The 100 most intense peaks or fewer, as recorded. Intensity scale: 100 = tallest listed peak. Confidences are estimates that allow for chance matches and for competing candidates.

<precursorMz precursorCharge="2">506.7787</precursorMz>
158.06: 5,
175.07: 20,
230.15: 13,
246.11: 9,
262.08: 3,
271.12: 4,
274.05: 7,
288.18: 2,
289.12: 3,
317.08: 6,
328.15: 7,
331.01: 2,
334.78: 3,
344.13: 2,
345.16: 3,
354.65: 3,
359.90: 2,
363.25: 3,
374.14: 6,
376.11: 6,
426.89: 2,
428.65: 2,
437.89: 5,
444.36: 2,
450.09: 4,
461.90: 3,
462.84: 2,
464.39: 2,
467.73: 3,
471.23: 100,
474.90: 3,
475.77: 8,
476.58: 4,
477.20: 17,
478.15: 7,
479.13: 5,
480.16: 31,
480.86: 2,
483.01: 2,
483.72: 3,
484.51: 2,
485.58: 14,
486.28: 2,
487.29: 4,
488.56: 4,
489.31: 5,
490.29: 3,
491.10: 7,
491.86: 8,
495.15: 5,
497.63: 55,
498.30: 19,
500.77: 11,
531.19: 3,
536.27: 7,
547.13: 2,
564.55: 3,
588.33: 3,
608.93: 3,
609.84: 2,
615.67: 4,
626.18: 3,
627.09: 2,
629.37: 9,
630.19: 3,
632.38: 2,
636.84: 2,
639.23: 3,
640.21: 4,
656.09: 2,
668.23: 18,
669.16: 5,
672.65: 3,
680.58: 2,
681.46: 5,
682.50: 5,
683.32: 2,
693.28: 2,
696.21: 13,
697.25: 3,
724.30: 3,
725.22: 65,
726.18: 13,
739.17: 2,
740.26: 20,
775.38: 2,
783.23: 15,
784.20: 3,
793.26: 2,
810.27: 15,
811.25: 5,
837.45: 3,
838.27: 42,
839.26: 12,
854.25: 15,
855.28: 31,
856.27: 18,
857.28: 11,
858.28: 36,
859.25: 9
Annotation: 175.07 [y1 +R]; 345.16 [y3 +GI]; 639.23 [y5 +MY]; 696.21 [y6 +G]; 317.08 [b1 +(+229.16)-S]; 374.14 [b2 +G]; 668.23 [b4 +MY]; 725.22 [b5 +G]; 838.27 [b6 +I]; 289.12 [a1]; 477.20 [a3]; 497.63 [precursor-18^2]; 669.16 [b4 13C]; 726.18 [b5 13C]; 839.26 [b6 13C]
Proposed peptide: (+229.16)-SGMYGIR
Probability: 85%
Modified residues: a TMT 6/10/11-plex tag on the N-terminus; Share of listed intensity explained: 32%; Bonds covered: 5 of 6; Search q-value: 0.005; From protein: Protein CEBPZOS (CEBPZOS, A8MTT3); Protein positions: 62-68; Species: Homo sapiens; Order not shown by the fragments: M3-Y4

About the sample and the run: Source species: Homo sapiens. The sample: material: cultured cells (cell lysate); medium: RPMI with 10% FBS. The protease used was trypsin. Fragment spectra were generated by CID and measured on Orbitrap Fusion Lumos. MS2 resolution: low (0.5 m/z tolerance).